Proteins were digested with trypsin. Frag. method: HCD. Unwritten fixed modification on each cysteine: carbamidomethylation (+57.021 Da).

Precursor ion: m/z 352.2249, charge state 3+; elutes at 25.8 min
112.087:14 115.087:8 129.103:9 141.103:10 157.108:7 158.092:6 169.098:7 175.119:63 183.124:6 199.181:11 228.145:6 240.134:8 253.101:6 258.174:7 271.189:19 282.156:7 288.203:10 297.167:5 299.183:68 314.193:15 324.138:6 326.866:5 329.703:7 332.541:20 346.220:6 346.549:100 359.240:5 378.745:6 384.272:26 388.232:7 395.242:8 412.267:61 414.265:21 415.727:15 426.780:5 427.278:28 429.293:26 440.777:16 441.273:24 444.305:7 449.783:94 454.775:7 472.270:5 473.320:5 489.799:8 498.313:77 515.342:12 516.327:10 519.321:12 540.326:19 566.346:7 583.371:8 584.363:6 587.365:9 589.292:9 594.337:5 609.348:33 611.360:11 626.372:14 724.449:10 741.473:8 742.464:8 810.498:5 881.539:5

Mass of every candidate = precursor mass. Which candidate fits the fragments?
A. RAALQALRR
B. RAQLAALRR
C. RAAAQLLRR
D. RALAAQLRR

Option A, RAALQALRR.

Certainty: 0.99
Annotation:
y(1) 175.12
y(3) 444.31
y(4) 515.34
y(4)^2 258.17
y(6)^2 378.75
y(7)^2 414.27
y(8)^2 449.78
b(2) 228.15
b(3) 299.18
b(4) 412.27
b(5) 540.33
b(6) 611.36
b(7) 724.45
b(8)^2 440.78
y(1)-18 157.11
y(1)-17 158.09
y(2)-17 314.19
y(3)-17 427.28
y(4)-17 498.31
y(5)-17 626.37
y(7)-17 810.50
y(8)-17 881.54
y(8)-17^2 441.27
b(3)-17 282.16
b(4)-17 395.24
b(6)-17 594.34
a(3) 271.19
a(4) 384.27
a(6) 583.37
parent-18^3 346.22
parent-17^3 346.55
immonium R-17 112.09